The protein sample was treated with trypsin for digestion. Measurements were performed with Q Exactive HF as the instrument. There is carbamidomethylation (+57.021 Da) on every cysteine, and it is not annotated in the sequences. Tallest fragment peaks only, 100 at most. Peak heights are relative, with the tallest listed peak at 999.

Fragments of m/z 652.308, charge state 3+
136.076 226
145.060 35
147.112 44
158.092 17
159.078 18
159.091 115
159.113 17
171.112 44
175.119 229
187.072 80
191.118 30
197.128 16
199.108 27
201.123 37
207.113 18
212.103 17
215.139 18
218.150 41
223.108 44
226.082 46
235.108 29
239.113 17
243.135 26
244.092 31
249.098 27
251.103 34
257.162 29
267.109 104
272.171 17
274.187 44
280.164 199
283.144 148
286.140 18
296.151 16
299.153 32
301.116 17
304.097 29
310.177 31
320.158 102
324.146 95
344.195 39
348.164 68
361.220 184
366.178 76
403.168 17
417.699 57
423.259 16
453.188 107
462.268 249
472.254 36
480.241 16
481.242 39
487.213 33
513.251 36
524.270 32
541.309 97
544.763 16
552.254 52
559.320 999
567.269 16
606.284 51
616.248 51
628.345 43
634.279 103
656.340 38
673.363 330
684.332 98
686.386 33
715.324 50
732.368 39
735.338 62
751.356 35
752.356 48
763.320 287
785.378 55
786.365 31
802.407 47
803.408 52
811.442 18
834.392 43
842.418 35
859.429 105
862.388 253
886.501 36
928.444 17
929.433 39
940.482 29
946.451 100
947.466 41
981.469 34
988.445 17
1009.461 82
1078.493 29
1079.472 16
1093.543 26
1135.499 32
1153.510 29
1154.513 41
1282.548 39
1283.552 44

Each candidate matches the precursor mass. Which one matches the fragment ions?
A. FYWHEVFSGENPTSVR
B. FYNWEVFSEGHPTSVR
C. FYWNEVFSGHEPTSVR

FYWHEVFSGENPTSVR, labeled A. b and y ions matched to peaks: 16 for A, 6 for B and 7 for C.

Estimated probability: 0.99
Assigned peaks:
- 559.320: y5
- 673.363: y6
- 763.320: b5
- 862.388: b6
- 462.268: y4
- 175.119: y1
- 136.076: imm(Y)
- 280.164: y5²⁺
- 361.220: y3
- 283.144: a2
- 159.091: imm(W)
- 453.188: WHE internal
- 859.429: y8
- 267.109: HE internal
- 634.279: b4
- 946.451: y9
- 541.309: y5-H2O
- 324.146: WH internal
- 1009.461: b7
- 187.072: GE internal
- 366.178: HEV internal
- 348.164: HEV-H2O internal
- 785.378: y7-NH3
- 552.254: WHEV internal
- 616.248: YWHE internal
- 606.284: a4
- 802.407: y7
- 226.082: EN-H2O internal
- 171.112: PT-CO internal
- 1283.552: b10+i
- 274.187: y2
- 834.392: a6
- 1154.513: b9+i
- 344.195: y3-NH3
- 929.433: y9-NH3
- 1282.548: b10
- 656.340: y6-NH3
- 145.060: SG internal
- 981.469: a7
- 487.213: YWH internal
- 1135.499: b9-H2O
- 244.092: EN internal
- 1153.510: b9
- 235.108: FS internal
- 257.162: y2-NH3
- 249.098: HE-H2O internal
- 199.108: PT internal
- 207.113: FS-CO internal
- 286.140: PTS internal
- 159.078: GE-CO internal
- 928.444: y9-H2O
- 239.113: HE-CO internal
- 212.103: NP internal
- 158.092: y1-NH3
- 301.116: GEN internal
- 296.151: WH-CO internal